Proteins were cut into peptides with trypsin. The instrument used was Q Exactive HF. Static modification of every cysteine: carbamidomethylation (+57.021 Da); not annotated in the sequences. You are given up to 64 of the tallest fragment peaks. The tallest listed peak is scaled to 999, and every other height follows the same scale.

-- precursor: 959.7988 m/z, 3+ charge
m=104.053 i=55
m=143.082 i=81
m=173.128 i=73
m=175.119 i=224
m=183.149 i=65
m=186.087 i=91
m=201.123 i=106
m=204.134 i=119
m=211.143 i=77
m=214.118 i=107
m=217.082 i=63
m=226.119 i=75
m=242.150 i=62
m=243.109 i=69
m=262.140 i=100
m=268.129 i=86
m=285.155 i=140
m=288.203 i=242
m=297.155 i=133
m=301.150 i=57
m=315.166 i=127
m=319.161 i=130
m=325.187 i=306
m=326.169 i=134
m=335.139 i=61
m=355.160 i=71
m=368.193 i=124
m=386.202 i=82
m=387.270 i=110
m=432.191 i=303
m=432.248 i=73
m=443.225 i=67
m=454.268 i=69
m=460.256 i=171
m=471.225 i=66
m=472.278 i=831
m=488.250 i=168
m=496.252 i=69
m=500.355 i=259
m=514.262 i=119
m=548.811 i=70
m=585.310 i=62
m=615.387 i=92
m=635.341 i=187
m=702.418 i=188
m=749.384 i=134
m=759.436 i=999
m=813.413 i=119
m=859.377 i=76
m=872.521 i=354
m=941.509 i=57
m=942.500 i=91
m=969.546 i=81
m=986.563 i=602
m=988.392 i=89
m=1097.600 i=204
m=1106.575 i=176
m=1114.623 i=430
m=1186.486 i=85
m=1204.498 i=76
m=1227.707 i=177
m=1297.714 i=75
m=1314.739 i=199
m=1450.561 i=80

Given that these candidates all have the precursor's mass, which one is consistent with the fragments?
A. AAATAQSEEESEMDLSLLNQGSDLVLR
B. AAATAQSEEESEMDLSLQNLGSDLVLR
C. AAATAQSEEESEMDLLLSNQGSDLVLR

Choice B, AAATAQSEEESEMDLSLQNLGSDLVLR. For the b and y ions, the match counts are 18 for A, 20 for B and 16 for C.

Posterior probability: 0.99
Ion assignments:
y1 +R	175.119
y2 +L	288.203
y3 +V	387.270
y4 +L	500.355
y5 +D	615.387
y6 +S	702.418
y7 +G	759.436
y8 +L	872.521
y9 +N	986.563
y10 +Q	1114.623
y11 +L	1227.707
y12 +S	1314.739
b2 +AA	143.082
b3 +A	214.118
b4 +T	315.166
b5 +A	386.202
b6 +Q	514.262
b9 +SEE	859.377
b12 +ESE	1204.498
b14 +MD	1450.561
y9-17	969.546
y10-17	1097.600
y10-18(2+)	548.811
y12-17	1297.714
b4-18	297.155
b5-18	368.193
b6-18	496.252
b12-18	1186.486
internal LS-28	173.128
internal LS	201.123
internal SE	217.082
internal LQ	242.150
internal QN	243.109
internal NLG	285.155
internal TAQ	301.150
internal SLQN	443.225
immonium M	104.053